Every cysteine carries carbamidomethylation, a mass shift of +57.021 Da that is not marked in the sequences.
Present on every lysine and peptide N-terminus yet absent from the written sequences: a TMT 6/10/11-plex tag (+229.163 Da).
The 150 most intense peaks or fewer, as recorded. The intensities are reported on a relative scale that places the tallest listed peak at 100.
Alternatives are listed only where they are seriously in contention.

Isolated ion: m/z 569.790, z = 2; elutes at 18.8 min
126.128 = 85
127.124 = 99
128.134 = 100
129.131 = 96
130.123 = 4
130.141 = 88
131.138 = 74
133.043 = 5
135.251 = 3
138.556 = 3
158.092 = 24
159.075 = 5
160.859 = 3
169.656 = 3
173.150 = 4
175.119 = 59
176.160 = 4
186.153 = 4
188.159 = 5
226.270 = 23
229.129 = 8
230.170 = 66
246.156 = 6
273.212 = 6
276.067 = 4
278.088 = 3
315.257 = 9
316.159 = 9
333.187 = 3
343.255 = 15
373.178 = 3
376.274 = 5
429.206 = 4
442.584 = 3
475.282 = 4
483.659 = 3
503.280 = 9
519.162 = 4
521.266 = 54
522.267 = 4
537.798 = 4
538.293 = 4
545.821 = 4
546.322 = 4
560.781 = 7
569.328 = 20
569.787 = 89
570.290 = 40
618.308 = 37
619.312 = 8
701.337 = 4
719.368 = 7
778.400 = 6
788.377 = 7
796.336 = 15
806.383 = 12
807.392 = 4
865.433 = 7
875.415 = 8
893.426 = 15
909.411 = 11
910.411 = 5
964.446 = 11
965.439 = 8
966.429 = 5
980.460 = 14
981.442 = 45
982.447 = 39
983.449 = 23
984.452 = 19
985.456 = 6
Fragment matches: 126.13 (tag reporter), 127.12 (tag reporter), 128.13 (tag reporter), 129.13 (tag reporter), 130.14 (tag reporter), 131.14 (tag reporter), 133.04 (C(cam) immonium), 158.09 (y1-NH3), 159.08 (int. SA), 175.12 (y1), 229.13 (y2-NH3), 230.17 (whole tag), 246.16 (y2), 315.26 (a1), 316.16 (y3-NH3), 333.19 (y3), 343.26 (b1), 475.28 (a2), 503.28 (b2), 521.27 (y5), 522.27 (y5 M+1), 560.78 (precursor-H2O++), 569.79 (precursor++), 570.29 (precursor++ M+1), 618.31 (b3), 619.31 (b3 M+1), 701.34 (b4-H2O), 719.37 (b4), 788.38 (b5-H2O), 796.34 (y7), 806.38 (b5), 807.39 (b5 M+1), 875.42 (b6-H2O), 893.43 (b6), 964.45 (b7)
Ranking:
1. LCDTSSAR - 0.99
Intensity explained: 77% | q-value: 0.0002 | Protein match: ORC ubiquitin ligase 1 (OBI1, Q5W0B1) | Location: 320-327 | Measured neutral mass: 1137.565 Da | Residues whose order the peaks leave open: none

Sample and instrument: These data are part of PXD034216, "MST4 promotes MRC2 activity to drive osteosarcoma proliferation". Material from Homo sapiens was analysed. Recorded for this sample: strain: SaOS-2; material: osteosarcoma cells; tmt mix: MST4 overexpression and empty vector control, three replicates each. The enzyme used for digestion was trypsin. Acquired on Orbitrap Fusion with HCD.